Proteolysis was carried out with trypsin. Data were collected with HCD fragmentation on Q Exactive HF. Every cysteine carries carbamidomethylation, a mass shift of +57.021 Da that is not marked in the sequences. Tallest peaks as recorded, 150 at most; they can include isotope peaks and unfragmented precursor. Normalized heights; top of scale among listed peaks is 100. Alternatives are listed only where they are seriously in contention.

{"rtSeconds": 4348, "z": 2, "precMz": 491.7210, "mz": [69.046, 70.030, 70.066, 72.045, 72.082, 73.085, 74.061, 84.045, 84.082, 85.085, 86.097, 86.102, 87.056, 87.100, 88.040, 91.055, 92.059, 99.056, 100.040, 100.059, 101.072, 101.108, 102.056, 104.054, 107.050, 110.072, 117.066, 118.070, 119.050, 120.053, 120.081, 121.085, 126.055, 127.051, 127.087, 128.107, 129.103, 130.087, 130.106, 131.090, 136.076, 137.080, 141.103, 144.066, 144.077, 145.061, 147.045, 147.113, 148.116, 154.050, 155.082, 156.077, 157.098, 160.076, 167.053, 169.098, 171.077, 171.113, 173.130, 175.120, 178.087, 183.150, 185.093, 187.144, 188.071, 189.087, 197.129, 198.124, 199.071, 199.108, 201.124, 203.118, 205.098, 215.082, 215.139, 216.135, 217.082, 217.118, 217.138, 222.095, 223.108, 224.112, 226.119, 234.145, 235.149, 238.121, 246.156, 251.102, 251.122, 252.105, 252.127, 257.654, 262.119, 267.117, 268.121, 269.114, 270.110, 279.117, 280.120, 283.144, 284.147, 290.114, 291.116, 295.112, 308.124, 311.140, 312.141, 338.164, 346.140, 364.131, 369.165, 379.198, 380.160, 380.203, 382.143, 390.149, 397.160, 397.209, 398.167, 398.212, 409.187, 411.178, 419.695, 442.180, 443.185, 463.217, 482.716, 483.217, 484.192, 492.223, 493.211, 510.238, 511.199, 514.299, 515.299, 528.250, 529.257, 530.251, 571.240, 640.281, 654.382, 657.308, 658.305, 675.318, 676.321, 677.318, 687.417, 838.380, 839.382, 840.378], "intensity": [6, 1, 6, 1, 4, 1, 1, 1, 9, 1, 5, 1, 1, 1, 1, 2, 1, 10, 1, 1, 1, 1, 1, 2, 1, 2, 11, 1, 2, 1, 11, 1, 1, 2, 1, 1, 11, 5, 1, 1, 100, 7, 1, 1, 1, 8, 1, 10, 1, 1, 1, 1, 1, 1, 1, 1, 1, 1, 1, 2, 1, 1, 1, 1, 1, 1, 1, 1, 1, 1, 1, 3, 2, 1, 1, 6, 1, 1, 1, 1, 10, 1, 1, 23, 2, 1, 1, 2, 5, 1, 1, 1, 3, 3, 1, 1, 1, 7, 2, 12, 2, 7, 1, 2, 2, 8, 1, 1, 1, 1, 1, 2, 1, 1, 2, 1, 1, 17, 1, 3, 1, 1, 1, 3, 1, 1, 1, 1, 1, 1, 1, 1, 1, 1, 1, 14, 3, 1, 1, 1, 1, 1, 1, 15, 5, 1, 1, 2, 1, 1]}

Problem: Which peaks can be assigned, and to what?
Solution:
147.113 → y1
234.145 → y2
397.209 → y3
528.250 → y4
675.318 → y5
338.164 → y5(2+)
838.380 → y6
419.695 → y6(2+)
145.061 → b2
308.124 → b3
129.103 → y1-H2O
130.087 → y1-NH3
216.135 → y2-H2O
217.118 → y2-NH3
379.198 → y3-H2O
510.238 → y4-H2O
657.308 → y5-H2O
411.178 → y6-NH3(2+)
127.051 → b2-H2O
290.114 → b3-H2O
117.066 → a2
482.716 → parent-H2O(2+)
223.108 → SY-CO internal
251.102 → SY internal
251.122 → FM-CO internal
267.117 → MY-CO internal
279.117 → FM internal
283.144 → YF-CO internal
295.112 → MY internal
311.140 → YF internal
364.131 → MYS-H2O internal
382.143 → MYS internal
442.180 → YFM internal
84.082 → Imm-K-NH3
101.108 → Imm-K
104.054 → Imm-M
120.081 → Imm-F
136.076 → Imm-Y
85.085 → Imm-K-NH3 13C
118.070 → a2 13C
121.085 → Imm-F 13C
130.106 → y1-H2O 13C
131.090 → y1-NH3 13C
137.080 → Imm-Y 13C
148.116 → y1 13C
217.138 → y2-H2O 13C
224.112 → SY-CO internal 13C
235.149 → y2 13C
252.105 → SY internal 13C
252.127 → FM-CO internal 13C
268.121 → MY-CO internal 13C
280.120 → FM internal 13C
284.147 → YF-CO internal 13C
291.116 → b3-H2O 13C
312.141 → YF internal 13C
380.203 → y3-H2O 13C
398.212 → y3 13C
443.185 → YFM internal 13C
483.217 → parent-H2O(2+) 13C
529.257 → y4 13C
676.321 → y5 13C
839.382 → y6 13C
840.378 → y6 13C2

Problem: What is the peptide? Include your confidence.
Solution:
  GSYFMYSK: 99%